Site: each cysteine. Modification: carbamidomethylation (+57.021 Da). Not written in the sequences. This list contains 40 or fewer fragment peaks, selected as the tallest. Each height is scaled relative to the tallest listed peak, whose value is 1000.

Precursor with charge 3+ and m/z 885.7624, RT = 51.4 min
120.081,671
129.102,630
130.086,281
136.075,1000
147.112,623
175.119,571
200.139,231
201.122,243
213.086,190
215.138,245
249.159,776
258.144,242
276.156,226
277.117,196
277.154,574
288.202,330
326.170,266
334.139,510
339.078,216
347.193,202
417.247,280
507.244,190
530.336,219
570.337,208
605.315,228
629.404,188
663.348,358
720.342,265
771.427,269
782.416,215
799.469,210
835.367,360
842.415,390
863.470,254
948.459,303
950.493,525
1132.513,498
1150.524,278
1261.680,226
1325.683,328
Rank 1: TKDLQ[+0.9840]AICGISCDELSSM[+15.9949]VLELR
Probability correct: 80%
Fragment annotation:
| m/z | ion |
|---|---|
| 175.119 | y1 |
| 288.202 | y2 |
| 417.247 | y3 |
| 530.336 | y4 |
| 629.404 | y5 |
| 863.470 | y7 |
| 950.493 | y8 |
| 771.427 | b7 |
| 799.469 | y7-CH4SO |

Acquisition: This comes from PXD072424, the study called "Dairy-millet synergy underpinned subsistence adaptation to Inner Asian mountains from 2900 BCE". The sample was sourced from Homo sapiens. The protease used was trypsin. For these measurements the instrument was Q Exactive HF.